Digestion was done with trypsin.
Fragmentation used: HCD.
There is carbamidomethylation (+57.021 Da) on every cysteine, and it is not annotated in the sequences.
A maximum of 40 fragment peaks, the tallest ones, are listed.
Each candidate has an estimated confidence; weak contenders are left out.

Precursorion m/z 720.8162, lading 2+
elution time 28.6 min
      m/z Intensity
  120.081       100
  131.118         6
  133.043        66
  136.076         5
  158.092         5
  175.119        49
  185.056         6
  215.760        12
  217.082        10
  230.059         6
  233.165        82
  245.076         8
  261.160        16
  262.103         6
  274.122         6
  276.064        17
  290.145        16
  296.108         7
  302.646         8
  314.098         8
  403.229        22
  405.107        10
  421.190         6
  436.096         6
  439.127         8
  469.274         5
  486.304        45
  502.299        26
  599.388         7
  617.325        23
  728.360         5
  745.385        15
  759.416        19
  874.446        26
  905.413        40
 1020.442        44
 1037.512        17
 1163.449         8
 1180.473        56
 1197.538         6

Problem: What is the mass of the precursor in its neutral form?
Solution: The neutral mass is 1439.618 Da, from (m/z − 1.00728) × 2.

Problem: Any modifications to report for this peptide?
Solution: No, none.

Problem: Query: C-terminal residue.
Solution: Arginine (R)

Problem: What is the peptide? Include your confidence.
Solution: {"FLCDCQDVLDR": "99%"}

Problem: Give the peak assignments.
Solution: 120.08: imm. F; 133.04: imm. C(cam); 158.09: y1-NH3; 175.12: y1; 233.17: a2; 261.16: b2; 274.12: internal LC; 276.06: internal CD; 290.15: y2; 403.23: y3; 421.19: b3; 436.10: internal CDC; 502.30: y4; 617.33: y5; 728.36: y6-NH3; 745.39: y6; 905.41: y7; 1020.44: y8; 1163.45: y9-NH3; 1180.47: y9
Probably co-isolated: DECYDCIPITR, charge 2, m/z 721.31; its peaks: 245.08: b2; 405.11: b3; 486.30: y4; 599.39: y5; 759.42: y6; 874.45: y7; 1037.51: y8; 1197.54: y9